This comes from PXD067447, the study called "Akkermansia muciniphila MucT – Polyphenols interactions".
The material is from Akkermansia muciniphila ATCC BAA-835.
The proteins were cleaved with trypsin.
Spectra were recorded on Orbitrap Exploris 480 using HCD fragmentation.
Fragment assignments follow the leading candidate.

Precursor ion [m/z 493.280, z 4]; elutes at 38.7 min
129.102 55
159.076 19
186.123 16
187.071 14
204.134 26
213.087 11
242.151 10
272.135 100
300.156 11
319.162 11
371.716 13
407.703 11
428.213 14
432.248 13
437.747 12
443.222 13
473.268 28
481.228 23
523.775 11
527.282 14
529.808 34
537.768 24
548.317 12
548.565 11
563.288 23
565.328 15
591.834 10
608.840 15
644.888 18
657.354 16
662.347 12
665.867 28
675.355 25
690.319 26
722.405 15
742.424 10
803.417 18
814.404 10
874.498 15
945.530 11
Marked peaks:
| m/z | ion |
|---|---|
| 129.10 | y_1-H2O |
| 159.08 | a_2 |
| 187.07 | b_2 |
| 300.16 | b_3 |
| 428.21 | b_4 |
| 432.25 | y_3 |
| 437.75 | y_7(2+) |
| 473.27 | y_8(2+) |
| 527.28 | b_5 |
| 529.81 | y_9(2+) |
| 565.33 | y_10(2+) |
| 608.84 | y_11(2+) |
| 657.35 | y_5-H2O |
| 665.87 | y_12(2+) |
| 675.36 | y_5 |
| 722.41 | y_13(2+) |
| 874.50 | y_7 |
| 945.53 | y_8 |
Peptide call: DALQVLNSALAAKGWERK - 90%
Mods: none
Formula: C87H144N26O26
Species: Akkermansia muciniphila
Measured neutral mass: 1969.091 Da
Order not fixed by the main ion series: D1-A2, A12-K13, G14-W15, E16-K18